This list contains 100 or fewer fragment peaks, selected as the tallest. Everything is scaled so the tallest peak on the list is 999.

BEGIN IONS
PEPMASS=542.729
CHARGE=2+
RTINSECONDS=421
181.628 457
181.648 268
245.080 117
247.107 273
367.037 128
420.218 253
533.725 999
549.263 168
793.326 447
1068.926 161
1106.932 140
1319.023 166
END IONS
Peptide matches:
1. QYDEEASSR 0.90
Modified residues: none
Elemental formula: C43H65N13O20
Calculated mass: 1083.4469 Da
Explained intensity: 52%
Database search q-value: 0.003
Protein: Protein SIP5 (SIP5, P40210)
Residues whose order the peaks leave open: Q1-Y2, D3-E4, A6-R9
Peak assignments:
420.218	y4
533.725	parent-18(2+)
549.263	y5
793.326	y7

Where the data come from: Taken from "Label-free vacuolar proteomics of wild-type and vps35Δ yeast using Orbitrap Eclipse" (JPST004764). Material from Saccharomyces cerevisiae was analysed. Sample conditions: strain: BY4741; material: isolated vacuoles; genotype: vps35 deletion; time: stationary phase. enzyme=trypsin. Data were collected with HCD fragmentation on Orbitrap Eclipse.